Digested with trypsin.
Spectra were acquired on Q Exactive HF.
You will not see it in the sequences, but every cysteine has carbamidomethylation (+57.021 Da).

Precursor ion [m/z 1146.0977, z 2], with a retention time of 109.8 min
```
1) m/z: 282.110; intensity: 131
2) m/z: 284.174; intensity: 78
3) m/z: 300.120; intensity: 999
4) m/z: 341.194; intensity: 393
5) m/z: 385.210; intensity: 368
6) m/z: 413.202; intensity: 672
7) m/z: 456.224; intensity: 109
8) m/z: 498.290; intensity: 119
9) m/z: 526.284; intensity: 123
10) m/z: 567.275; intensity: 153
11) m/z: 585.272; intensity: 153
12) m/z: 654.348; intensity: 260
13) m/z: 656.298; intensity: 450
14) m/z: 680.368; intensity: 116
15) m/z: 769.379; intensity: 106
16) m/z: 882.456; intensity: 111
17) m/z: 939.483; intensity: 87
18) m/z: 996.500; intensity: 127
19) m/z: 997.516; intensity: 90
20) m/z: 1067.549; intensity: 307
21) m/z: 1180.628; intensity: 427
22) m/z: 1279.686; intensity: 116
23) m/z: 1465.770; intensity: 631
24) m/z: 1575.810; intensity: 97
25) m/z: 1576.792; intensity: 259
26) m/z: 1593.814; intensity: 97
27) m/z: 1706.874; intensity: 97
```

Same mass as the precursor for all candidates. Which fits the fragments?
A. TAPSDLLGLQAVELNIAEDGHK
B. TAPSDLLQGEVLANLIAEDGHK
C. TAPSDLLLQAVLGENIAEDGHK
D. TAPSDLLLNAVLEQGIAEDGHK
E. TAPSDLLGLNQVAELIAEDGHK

Answer: B (TAPSDLLQGEVLANLIAEDGHK). Matching b and y ions: 9 for A, 14 for B, 8 for C, 9 for D and 9 for E.

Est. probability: 99%
Assigned peaks: 284.174 y2, 341.194 y3, 456.224 y4, 585.272 y5, 656.298 y6, 769.379 y7, 882.456 y8, 996.500 y9, 1067.549 y10, 1180.628 y11, 1279.686 y12, 1465.770 y14, 1593.814 y15, 1706.874 y16, 1575.810 y15-H2O, 1576.792 y15-NH3, 567.275 b6-H2O, 680.368 b7-H2O, 282.110 int(PSD-H2O), 300.120 int(PSD), 413.202 int(PSDL), 526.284 int(PSDLL), 654.348 int(PSDLLQ)